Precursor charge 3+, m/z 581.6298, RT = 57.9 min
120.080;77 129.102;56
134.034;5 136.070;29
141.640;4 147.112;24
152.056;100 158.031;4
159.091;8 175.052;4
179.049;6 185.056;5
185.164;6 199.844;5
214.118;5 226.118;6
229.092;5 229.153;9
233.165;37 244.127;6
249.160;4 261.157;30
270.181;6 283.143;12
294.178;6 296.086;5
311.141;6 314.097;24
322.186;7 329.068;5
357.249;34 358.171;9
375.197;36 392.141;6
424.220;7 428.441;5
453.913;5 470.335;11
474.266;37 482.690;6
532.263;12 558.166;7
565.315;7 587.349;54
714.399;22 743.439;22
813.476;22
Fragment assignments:
imm(F): 120.080
y1-H2O: 129.102
y1: 147.112
int VN: 214.118
int NN: 229.092
a2: 233.165
y2-NH3: 244.127
b2: 261.157
int GVI: 270.181
y5²⁺: 294.178
y3-NH3: 358.171
y3: 375.197
int FED: 392.141
b3: 424.220
y4: 474.266
y5: 587.349
y7: 743.439
ID: FLYFEDNAGVIVNNK
Match confidence: 0.99
Chemical formula: C81H119N19O24
Mass error: +0.0 ppm
Protein: Large ribosomal subunit protein uL14 (RPL23, P62829)
Observed mass: 1741.868 Da
Cleavage: one end was not made by the enzyme
Residues the ladder does not order: F1-L2, F4-A8, G9-V10

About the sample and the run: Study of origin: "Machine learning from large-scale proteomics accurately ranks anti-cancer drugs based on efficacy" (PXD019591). Taxonomy: Homo sapiens. Conditions of this sample: material: cancer cell line. The enzyme used for digestion was trypsin. The instrument was Q Exactive Plus.